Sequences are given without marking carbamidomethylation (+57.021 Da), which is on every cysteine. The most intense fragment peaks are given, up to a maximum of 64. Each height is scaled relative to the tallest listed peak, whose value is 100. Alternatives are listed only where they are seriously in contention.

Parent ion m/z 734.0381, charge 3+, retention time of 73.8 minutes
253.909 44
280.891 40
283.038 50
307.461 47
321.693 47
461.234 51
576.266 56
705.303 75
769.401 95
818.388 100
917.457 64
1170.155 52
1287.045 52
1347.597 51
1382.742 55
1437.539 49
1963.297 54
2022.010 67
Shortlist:
#1 KLDPDSIPSTTQVIEDDQAK - probable
Modifications: none | Elemental formula: C93H154N24O37 | Calculated mass: 2199.0907 Da | Mass error: +0.8 ppm | Bonds covered: 6 of 19 | Neutral mass: 2199.092 Da | Order not shown by the fragments: K1-I7, P8-Q12, D17-K20
Ions assigned:
ion	m/z
y7	818.388
b7	769.401
y6	705.303
y8	917.457
y5	576.266
y4	461.234

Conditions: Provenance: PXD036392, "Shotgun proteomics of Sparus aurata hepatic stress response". The biological material was derived from Sparus aurata. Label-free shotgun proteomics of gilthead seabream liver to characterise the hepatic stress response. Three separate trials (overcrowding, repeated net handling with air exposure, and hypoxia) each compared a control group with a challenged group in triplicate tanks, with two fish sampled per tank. Experimental condition: material: liver; trial: hypoxia; time: 48 h. Protein digestion was performed with trypsin. The peptides were measured on Q Exactive.